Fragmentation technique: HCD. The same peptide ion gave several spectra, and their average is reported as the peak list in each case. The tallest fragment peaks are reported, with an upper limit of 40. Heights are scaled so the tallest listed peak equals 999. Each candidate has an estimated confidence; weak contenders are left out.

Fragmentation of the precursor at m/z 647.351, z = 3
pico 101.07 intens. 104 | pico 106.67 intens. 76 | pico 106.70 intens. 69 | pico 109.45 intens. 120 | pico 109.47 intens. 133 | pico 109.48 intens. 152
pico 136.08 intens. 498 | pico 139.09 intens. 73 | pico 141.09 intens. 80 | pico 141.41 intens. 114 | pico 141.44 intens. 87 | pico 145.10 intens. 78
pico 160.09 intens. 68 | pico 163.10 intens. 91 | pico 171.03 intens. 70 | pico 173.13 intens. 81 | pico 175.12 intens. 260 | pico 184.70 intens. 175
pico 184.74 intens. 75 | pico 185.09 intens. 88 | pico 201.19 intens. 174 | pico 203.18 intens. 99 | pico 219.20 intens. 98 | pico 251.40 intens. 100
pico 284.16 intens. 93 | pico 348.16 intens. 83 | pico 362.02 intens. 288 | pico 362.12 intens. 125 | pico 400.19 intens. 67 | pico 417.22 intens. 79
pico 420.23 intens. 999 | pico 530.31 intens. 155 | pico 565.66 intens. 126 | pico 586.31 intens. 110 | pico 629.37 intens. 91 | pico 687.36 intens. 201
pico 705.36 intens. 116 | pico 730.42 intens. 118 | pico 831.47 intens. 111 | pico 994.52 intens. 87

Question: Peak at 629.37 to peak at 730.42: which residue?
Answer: gap=101.05; residue=threonine (T); residue mass=101.05

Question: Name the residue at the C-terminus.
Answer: Arginine (R).

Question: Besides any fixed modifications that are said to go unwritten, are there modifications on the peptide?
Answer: Yes. Mods: an iTRAQ 8-plex tag on the N-terminus.

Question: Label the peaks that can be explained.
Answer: y1+ 175.12 | y3+ 417.22 | y4+ 530.31 | y5+ 629.37 | y6+ 730.42 | y7+ 831.47 | y8+ 994.52 | b1+ 420.23 | b4+ 705.36 | y3-NH3+ 400.19 | b3-H2O+ 586.31 | b4-H2O+ 687.36 | int(PS) 185.09 | Q immonium 101.07 | Y immonium 136.08

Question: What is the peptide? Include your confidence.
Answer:
- [+304.2054]-DPSTLQYTTVINQR, very strong

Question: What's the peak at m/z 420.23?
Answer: m/z 420.23 represents b1+, namely the first residue (D), charge 1+.

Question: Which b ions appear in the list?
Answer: b1 and b4.